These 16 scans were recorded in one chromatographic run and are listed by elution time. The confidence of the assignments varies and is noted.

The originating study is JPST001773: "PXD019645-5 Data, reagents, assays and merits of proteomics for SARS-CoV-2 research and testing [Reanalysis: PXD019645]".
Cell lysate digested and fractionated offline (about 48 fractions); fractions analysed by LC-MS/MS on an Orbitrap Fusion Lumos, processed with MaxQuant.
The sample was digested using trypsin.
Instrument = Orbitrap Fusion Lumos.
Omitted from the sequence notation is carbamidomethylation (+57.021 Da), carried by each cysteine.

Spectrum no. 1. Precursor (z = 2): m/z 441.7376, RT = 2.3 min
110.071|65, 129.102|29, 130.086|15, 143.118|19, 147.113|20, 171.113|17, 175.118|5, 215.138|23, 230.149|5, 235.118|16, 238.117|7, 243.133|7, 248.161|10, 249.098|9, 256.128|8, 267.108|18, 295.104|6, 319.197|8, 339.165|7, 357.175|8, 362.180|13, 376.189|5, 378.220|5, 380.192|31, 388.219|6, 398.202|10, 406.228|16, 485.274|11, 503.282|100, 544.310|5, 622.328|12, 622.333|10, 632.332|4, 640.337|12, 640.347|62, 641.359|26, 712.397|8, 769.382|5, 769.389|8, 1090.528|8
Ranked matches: {"LEHPSATK": "99%"}
Modifications: none; Calculated mass: 881.4607 Da; Bonds covered: 7 of 7
Interpreted peaks: 110.07 = Imm-H; 129.10 = y1-H2O; 130.09 = y1-NH3; 147.11 = y1; 215.14 = a2; 230.15 = y2-H2O; 235.12 = int. HP; 238.12 = int. PSA-H2O; 243.13 = b2; 248.16 = y2; 249.10 = int. EH-H2O; 256.13 = int. PSA; 267.11 = int. EH; 319.20 = y3; 357.18 = int. PSAT; 362.18 = b3-H2O; 376.19 = y7-H2O++; 380.19 = b3; 388.22 = y4-H2O; 406.23 = y4; 485.27 = y5-H2O; 503.28 = y5; 622.33 = y6-H2O; 640.34 = y6; 769.38 = y7

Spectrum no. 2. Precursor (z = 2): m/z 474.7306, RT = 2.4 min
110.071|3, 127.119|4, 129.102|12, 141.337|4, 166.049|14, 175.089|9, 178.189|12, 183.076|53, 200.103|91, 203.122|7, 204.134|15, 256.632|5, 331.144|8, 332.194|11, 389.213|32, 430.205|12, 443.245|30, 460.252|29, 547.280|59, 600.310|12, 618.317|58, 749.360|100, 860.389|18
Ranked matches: {"AQMASAGQGK": "99%"}
Modifications: none; Calculated mass: 947.4495 Da; Bonds covered: 7 of 9
Interpreted peaks: 129.10 = y1-H2O; 183.08 = b2-NH3; 200.10 = b2; 204.13 = y2; 331.14 = b3; 332.19 = y3; 389.21 = y4; 430.21 = y9-H2O++; 460.25 = y5; 547.28 = y6; 600.31 = y7-H2O; 618.32 = y7; 749.36 = y8; 860.39 = y9-NH3

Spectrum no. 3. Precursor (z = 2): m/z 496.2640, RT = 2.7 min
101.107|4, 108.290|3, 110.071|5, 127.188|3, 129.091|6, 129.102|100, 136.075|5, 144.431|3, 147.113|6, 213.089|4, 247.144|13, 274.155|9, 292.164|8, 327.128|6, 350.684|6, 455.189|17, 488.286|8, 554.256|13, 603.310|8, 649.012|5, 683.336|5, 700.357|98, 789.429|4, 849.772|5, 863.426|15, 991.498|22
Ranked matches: {"KYPDNQVK": "99%"}
Modifications: none; Calculated mass: 990.5134 Da; Bonds covered: 5 of 7
Interpreted peaks: 101.11 = a1; 129.10 = y1-H2O; 136.08 = Imm-Y; 147.11 = y1; 213.09 = int. PD; 274.16 = b2-H2O; 292.16 = b2; 327.13 = int. PDN; 350.68 = y6++; 455.19 = int. PDNQ; 488.29 = y4; 554.26 = int. PDNQV; 603.31 = y5; 683.34 = y6-NH3; 700.36 = y6; 863.43 = y7

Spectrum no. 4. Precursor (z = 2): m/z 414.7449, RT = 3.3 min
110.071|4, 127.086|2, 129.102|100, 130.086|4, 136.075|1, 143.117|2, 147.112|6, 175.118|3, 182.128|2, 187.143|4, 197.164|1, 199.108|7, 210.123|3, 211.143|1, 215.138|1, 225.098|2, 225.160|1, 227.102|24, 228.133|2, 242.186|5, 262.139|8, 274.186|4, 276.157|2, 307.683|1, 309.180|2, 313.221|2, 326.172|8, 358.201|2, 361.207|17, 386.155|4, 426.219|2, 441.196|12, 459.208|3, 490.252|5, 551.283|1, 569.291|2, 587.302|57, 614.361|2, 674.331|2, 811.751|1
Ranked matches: {"KIPEVDK": "98%"}
Modifications: none; Calculated mass: 827.4753 Da; Bonds covered: 5 of 6
Interpreted peaks: 129.10 = y1-H2O; 130.09 = y1-NH3; 147.11 = y1; 225.16 = b2-NH3; 242.19 = b2; 262.14 = y2; 326.17 = int. PEV; 361.21 = y3; 441.20 = int. PEVD; 490.25 = y4; 569.29 = y5-H2O; 587.30 = y5

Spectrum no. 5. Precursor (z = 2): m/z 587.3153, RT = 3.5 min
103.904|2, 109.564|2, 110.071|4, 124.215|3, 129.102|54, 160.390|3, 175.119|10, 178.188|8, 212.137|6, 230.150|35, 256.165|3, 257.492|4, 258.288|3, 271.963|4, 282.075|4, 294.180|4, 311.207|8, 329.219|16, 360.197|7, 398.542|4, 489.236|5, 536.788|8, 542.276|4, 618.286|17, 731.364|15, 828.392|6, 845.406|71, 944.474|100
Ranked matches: {"TKVNLEEQGR": "99%"}
Modifications: none; Calculated mass: 1172.6149 Da; Bonds covered: 8 of 9
Interpreted peaks: 175.12 = y1; 212.14 = b2-H2O; 230.15 = b2; 311.21 = b3-H2O; 329.22 = b3; 360.20 = y3; 489.24 = y4; 536.79 = y9++; 618.29 = y5; 731.36 = y6; 828.39 = y7-NH3; 845.41 = y7; 944.47 = y8

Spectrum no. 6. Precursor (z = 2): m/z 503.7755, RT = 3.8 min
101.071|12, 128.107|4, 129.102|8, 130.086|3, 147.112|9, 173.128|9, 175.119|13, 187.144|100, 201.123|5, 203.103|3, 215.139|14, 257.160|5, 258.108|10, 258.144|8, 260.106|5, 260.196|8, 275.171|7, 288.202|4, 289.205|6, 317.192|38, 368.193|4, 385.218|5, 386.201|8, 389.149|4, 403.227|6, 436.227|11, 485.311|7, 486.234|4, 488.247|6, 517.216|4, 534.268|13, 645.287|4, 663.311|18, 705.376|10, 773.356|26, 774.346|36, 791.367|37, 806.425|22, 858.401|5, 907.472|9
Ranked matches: {"VTTTENTIK": "90%"}
Modifications: none; Calculated mass: 1005.5342 Da; Bonds covered: 5 of 8
Interpreted peaks: 129.10 = y1-H2O; 130.09 = y1-NH3; 147.11 = y1; 173.13 = a2; 201.12 = b2; 260.20 = y2; 705.38 = y6; 806.43 = y7; 907.47 = y8

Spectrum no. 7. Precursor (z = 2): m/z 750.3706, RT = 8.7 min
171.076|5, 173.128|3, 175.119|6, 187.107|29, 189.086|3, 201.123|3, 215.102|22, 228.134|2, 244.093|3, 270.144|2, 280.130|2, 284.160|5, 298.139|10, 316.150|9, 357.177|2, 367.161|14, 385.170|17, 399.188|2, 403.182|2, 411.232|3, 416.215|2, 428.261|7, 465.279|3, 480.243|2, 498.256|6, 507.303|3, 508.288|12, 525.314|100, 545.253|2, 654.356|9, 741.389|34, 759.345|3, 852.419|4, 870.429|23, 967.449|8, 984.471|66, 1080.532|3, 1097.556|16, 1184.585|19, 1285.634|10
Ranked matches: {"DVTSLNESEPPGVR": "99%"}
Modifications: none; Calculated mass: 1498.7264 Da; Bonds covered: 10 of 13
Interpreted peaks: 171.08 = int. TS-H2O; 173.13 = int. VT-CO; 175.12 = y1; 187.11 = a2; 189.09 = int. TS; 201.12 = int. VT; 215.10 = b2; 228.13 = int. LN; 244.09 = int. NE; 298.14 = b3-H2O; 316.15 = b3; 357.18 = int. LNE; 385.17 = b4-H2O; 403.18 = b4; 411.23 = y4-NH3; 416.22 = int. TSLN; 428.26 = y4; 498.26 = b5-H2O; 508.29 = y5-NH3; 525.31 = y5; 654.36 = y6; 741.39 = y7; 759.35 = b7; 852.42 = y8-H2O; 870.43 = y8; 967.45 = y9-NH3; 984.47 = y9; 1080.53 = y10-NH3; 1097.56 = y10; 1184.59 = y11; 1285.63 = y12

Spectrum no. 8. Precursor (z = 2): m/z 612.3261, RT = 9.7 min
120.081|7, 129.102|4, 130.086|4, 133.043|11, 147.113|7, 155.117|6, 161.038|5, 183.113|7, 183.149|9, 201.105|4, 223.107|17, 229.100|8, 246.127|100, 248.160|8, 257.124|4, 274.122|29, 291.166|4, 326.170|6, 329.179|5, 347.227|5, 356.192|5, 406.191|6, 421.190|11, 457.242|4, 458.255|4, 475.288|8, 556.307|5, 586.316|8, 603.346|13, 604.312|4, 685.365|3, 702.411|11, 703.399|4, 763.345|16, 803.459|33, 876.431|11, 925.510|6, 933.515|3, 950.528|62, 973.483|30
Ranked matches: {"CLFTVQQVTK": "99%"}
Modifications: only the fixed ones; Calculated mass: 1222.6380 Da; Bonds covered: 8 of 9
Interpreted peaks: 120.08 = Imm-F; 129.10 = y1-H2O; 130.09 = y1-NH3; 133.04 = a1; 147.11 = y1; 246.13 = a2; 248.16 = y2; 257.12 = int. QQ; 274.12 = b2; 329.18 = int. TVQ; 347.23 = y3; 356.19 = int. VQQ; 421.19 = b3; 457.24 = int. TVQQ; 458.26 = y4-NH3; 475.29 = y4; 586.32 = y5-NH3; 603.35 = y5; 702.41 = y6; 803.46 = y7; 950.53 = y8

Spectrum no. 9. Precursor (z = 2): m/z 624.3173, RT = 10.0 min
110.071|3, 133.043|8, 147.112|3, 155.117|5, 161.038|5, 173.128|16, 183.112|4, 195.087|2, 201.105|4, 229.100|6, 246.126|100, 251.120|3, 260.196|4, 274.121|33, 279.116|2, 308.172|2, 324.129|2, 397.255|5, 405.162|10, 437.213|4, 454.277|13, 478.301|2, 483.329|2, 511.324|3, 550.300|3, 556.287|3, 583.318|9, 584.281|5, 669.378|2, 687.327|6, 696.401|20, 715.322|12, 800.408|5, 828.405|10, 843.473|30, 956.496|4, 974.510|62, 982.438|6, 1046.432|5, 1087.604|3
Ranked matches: {"CIMFLEGHLK": "99%"}
Modifications: only the fixed ones; Calculated mass: 1246.6202 Da; Bonds covered: 9 of 9
Interpreted peaks: 110.07 = Imm-H; 133.04 = a1; 147.11 = y1; 195.09 = int. GH; 246.13 = a2; 251.12 = int. MF-CO; 260.20 = y2; 274.12 = b2; 279.12 = int. MF; 308.17 = int. GHL; 324.13 = int. EGH; 397.26 = y3; 405.16 = b3; 437.21 = int. LEGH; 454.28 = y4; 583.32 = y5; 696.40 = y6; 843.47 = y7; 956.50 = y8-H2O; 974.51 = y8; 1087.60 = y9

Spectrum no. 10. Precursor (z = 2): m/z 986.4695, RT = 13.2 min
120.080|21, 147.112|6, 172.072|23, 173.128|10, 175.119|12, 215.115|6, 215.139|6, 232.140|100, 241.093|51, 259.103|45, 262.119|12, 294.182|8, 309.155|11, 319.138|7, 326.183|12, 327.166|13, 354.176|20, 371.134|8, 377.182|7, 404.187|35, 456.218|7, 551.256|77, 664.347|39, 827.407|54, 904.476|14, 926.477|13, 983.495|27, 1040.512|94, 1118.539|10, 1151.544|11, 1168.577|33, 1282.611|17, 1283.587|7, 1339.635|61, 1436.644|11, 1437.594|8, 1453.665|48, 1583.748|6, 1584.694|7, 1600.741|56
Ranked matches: {"GNSIFNGNQGGVYIFGDGR": "99%"}
Modifications: none; Calculated mass: 1970.9235 Da; Bonds covered: 16 of 18
Interpreted peaks: 120.08 = Imm-F; 172.07 = b2; 175.12 = y1; 215.12 = y2-NH3; 232.14 = y2; 241.09 = b3-H2O; 259.10 = b3; 262.12 = int. FN; 319.14 = int. FNG; 354.18 = b4-H2O; 377.18 = int. GGVY; 404.19 = y4; 551.26 = y5; 664.35 = y6; 827.41 = y7; 926.48 = y8; 983.50 = y9; 1040.51 = y10; 1151.54 = y11-NH3; 1168.58 = y11; 1282.61 = y12; 1339.64 = y13; 1436.64 = y14-NH3; 1453.67 = y14; 1600.74 = y15

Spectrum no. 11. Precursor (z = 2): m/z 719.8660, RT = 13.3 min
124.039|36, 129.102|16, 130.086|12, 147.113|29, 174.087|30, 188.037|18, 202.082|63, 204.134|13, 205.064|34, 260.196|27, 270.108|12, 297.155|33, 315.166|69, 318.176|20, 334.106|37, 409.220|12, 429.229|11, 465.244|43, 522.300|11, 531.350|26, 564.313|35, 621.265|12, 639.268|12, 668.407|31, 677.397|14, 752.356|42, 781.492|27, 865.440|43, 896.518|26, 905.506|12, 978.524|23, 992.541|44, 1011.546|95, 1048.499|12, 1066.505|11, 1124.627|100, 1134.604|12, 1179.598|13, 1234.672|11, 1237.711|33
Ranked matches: {"GM(+15.99)ELSDLIVFNGK": "99%"}
Modifications: oxidation on M2; Calculated mass: 1437.7174 Da; Bonds covered: 10 of 12
Interpreted peaks: 129.10 = y1-H2O; 130.09 = y1-NH3; 147.11 = y1; 204.13 = y2; 205.06 = b2; 270.11 = b3-CH4SO; 318.18 = y3; 334.11 = b3; 465.24 = y4; 564.31 = y5; 677.40 = y6; 905.51 = y8; 992.54 = y9; 1234.67 = y11

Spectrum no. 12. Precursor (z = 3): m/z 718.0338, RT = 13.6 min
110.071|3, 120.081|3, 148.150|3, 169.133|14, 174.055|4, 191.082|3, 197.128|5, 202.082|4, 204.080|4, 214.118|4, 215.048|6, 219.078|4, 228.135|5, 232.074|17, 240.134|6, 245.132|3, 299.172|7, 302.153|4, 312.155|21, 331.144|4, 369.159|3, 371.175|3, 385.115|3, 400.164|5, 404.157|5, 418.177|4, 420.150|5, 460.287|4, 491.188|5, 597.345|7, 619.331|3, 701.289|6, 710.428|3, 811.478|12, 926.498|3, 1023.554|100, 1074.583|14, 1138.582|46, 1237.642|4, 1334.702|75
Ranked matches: {"ACVSMLGVPVDPDTLHATLR": "99%"}
Modifications: only the fixed ones; Calculated mass: 2151.0816 Da; Bonds covered: 12 of 19
Interpreted peaks: 110.07 = Imm-H; 169.13 = int. VP-CO; 191.08 = int. SM-CO; 197.13 = int. VP; 204.08 = a2; 219.08 = int. SM; 232.07 = b2; 245.13 = int. ML; 299.17 = y5++; 302.15 = int. MLG; 312.16 = int. PVD; 331.14 = b3; 400.16 = b4-H2O; 418.18 = b4; 460.29 = y4; 597.35 = y5; 619.33 = y11++; 710.43 = y6; 811.48 = y7; 926.50 = y8; 1023.55 = y9; 1138.58 = y10; 1237.64 = y11; 1334.70 = y12

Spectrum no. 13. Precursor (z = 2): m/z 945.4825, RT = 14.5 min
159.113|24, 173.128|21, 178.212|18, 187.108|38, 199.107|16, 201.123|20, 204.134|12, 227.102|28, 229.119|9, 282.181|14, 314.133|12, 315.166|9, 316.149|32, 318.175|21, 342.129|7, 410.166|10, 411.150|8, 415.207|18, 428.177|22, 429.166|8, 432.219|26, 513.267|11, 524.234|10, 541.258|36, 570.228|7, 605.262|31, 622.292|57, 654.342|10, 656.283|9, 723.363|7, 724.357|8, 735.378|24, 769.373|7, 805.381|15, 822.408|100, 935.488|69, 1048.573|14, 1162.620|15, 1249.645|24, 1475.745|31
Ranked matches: {"GVM(+15.99)ISHSNIIASITGM(+15.99)AR": "90%"}
Modifications: oxidation on M3 and oxidation on M16; Calculated mass: 1888.9499 Da; Bonds covered: 5 of 17
Interpreted peaks: 315.17 = int. SNI; 805.38 = y8-NH3; 822.41 = y8; 935.49 = y9; 1048.57 = y10; 1162.62 = y11; 1249.65 = y12

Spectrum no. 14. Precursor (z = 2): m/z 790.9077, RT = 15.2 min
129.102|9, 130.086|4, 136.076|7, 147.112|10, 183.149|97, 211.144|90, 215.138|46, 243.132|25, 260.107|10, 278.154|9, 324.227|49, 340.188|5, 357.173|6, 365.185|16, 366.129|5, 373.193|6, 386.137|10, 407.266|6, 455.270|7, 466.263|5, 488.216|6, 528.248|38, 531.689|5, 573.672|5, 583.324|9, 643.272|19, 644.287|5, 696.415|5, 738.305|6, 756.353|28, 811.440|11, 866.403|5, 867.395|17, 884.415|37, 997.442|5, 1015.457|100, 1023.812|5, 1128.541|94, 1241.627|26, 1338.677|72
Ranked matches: {"LEPLLMQLDYSMK": "99%"}
Modifications: none; Calculated mass: 1579.7990 Da; Bonds covered: 11 of 12
Interpreted peaks: 129.10 = y1-H2O; 130.09 = y1-NH3; 136.08 = Imm-Y; 147.11 = y1; 183.15 = int. PL-CO; 211.14 = int. PL; 215.14 = a2; 243.13 = b2; 260.11 = int. MQ; 278.15 = y2; 324.23 = int. PLL; 340.19 = b3; 365.19 = y3; 366.13 = int. DYS; 455.27 = int. PLLM; 488.22 = int. MQLD; 528.25 = y4; 583.32 = int. PLLMQ; 643.27 = y5; 696.42 = int. PLLMQL; 756.35 = y6; 866.40 = y7-H2O; 867.40 = y7-NH3; 884.42 = y7; 997.44 = y8-H2O; 1015.46 = y8; 1128.54 = y9; 1241.63 = y10; 1338.68 = y11

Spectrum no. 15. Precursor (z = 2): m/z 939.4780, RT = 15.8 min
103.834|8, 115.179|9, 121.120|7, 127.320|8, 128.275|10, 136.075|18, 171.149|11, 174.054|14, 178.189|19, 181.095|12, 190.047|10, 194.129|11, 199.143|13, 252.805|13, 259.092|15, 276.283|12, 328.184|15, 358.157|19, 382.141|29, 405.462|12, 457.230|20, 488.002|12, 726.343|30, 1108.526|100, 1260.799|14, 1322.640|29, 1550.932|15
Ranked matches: {"VVEEVLTPLGDCFMLR": "90%"}
Modifications: only the fixed ones; Calculated mass: 1876.9427 Da; Bonds covered: 6 of 15
Interpreted peaks: 171.15 = a2; 199.14 = b2; 259.09 = int. EE; 328.18 = b3; 358.16 = int. VEE; 457.23 = b4; 726.34 = y5; 1108.53 = y9; 1322.64 = y11

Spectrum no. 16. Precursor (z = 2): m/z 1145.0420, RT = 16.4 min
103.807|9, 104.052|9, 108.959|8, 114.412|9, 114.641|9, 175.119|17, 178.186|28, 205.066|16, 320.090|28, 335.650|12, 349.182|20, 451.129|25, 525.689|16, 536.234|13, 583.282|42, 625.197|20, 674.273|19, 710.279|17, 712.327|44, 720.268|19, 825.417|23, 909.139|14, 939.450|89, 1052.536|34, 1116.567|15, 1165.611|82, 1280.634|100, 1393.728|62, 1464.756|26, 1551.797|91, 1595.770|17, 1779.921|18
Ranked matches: {"SSMGM(+15.99)DISAIDLINIESFSSR": "65%", "SSM(+15.99)GMDISAIDLINIESFSSR": "35%"}
Positional isomers that this scan does not fully resolve.
Interpreted peaks for the first candidate: 104.05 = Imm-M; 175.12 = y1; 205.07 = int. GM(+15.99); 320.09 = int. GM(+15.99)D; 349.18 = y3; 451.13 = int. MGM(+15.99)D; 583.28 = y5; 625.20 = b6; 712.33 = y6; 720.27 = b7-H2O; 825.42 = y7; 939.45 = y8; 1052.54 = y9; 1165.61 = y10; 1280.63 = y11; 1393.73 = y12; 1464.76 = y13; 1551.80 = y14; 1779.92 = y16